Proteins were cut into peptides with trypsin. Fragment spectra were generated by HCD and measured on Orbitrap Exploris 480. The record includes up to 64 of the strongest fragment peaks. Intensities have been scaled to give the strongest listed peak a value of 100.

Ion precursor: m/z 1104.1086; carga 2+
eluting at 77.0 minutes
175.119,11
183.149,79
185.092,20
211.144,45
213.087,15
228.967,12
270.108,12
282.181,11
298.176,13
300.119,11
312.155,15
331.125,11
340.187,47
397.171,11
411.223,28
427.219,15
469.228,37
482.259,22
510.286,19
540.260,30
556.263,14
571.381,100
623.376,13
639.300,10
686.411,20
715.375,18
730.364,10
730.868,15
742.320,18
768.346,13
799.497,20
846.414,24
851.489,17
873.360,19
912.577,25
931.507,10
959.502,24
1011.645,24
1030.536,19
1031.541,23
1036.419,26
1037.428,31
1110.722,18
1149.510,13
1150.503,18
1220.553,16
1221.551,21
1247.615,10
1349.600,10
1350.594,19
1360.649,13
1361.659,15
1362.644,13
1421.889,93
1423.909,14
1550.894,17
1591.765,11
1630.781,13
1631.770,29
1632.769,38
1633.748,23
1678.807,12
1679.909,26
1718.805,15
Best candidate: ETSPIEEPDVVVILDPTLLK
P(correct): 90%
Modified residues: none
Molecular formula: C100H167N21O34
Error: +1.9 ppm
Matched intensity: 39%
Cleavages seen: 8 of 19
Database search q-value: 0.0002
Neutral mass: 2206.203 Da
Order not shown by the fragments: E1-E6, P8-V10, P16-K20
Fragment ions:
- 213.09: b2-H2O
- 298.18: int(SPI)
- 300.12: b3-H2O
- 312.16: int(PDV)
- 340.19: int(PIE)
- 397.17: b4-H2O
- 411.22: int(PDVV)
- 427.22: int(SPIE)
- 469.23: int(PIEE)
- 571.38: y5
- 623.38: int(PDVVVI)
- 639.30: b6-H2O
- 686.41: y6
- 768.35: b7-H2O
- 799.50: y7
- 912.58: y8
- 1011.65: y9
- 1110.72: y10
- 1421.89: y13
- 1550.89: y14